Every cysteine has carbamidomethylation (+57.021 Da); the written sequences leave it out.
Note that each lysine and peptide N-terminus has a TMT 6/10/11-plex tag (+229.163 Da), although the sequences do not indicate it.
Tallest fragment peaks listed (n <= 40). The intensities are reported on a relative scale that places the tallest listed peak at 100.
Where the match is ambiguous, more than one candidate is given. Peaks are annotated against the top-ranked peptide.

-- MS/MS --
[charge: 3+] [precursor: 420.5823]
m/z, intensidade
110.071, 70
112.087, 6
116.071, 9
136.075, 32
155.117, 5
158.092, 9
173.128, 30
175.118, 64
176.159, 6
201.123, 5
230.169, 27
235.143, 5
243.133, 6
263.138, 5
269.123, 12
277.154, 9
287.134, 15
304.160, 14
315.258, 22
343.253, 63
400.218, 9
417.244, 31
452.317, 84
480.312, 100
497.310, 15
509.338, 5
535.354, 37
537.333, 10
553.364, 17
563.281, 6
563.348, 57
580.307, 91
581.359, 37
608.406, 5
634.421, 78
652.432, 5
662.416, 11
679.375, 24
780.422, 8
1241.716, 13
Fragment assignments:
175.12	y1 +R
304.16	y2 +E
417.24	y3 +L
580.31	y4 +Y
679.38	y5 +V
780.42	y6 +T
343.25	b1 +L
480.31	b2 +H
581.36	b3 +T
158.09	y1-NH3
287.13	y2-NH3
400.22	y3-NH3
563.28	y4-NH3
563.35	b3-H2O
662.42	b4-H2O
315.26	a1
452.32	a2
553.36	a3
173.13	int TV-CO
201.12	int TV
235.14	int VY-CO
243.13	int LE
263.14	int VY
277.15	int YL
110.07	H immonium
112.09	R-NH3 immonium
136.08	Y immonium
230.17	whole tag
Rank 1: LHTVYLER (99%)
Monoisotopic mass: 1258.7237 Da | Precursor error: +1.1 ppm | Bond coverage: 7 of 7 | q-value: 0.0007 | Neutral mass: 1258.725 Da | Order not fixed by the main ion series: none

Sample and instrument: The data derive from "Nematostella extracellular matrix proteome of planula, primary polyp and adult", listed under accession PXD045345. This sample is of Nematostella vectensis origin. Mesoglea decellularized with N-lauryl-sarcosinate and water washes; proteins solubilized in 1 M DTT at 90 °C, TCA precipitated, SP3 trypsin digestion, TMT10plex labelling pooled as TMT9plex, offline high pH RP fractionation, LC-MS/MS on Q Exactive. Sample details: material: decellularized mesoglea (extracellular matrix). Peptides were generated by digestion with trypsin. Instrument of acquisition: Q Exactive.